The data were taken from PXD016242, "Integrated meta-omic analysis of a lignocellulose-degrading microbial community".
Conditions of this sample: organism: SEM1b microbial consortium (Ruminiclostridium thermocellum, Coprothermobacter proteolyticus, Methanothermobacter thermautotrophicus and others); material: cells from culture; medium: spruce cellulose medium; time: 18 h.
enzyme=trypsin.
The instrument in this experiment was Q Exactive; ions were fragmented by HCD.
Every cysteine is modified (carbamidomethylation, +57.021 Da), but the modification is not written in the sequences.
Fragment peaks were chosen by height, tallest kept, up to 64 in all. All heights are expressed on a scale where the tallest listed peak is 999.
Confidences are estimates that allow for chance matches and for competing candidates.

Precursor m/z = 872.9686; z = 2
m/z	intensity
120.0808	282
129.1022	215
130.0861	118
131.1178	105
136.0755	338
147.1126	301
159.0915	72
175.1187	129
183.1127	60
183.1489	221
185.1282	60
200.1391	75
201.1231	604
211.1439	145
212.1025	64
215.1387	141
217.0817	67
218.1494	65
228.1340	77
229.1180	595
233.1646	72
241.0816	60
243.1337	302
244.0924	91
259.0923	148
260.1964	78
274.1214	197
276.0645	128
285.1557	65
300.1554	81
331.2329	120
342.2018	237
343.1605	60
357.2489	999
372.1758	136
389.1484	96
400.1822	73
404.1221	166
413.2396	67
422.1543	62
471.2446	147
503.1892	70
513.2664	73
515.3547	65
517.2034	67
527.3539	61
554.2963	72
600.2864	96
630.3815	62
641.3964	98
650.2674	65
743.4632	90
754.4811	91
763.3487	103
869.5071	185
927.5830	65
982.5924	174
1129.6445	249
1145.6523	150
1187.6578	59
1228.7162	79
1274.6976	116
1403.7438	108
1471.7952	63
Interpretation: no reliable match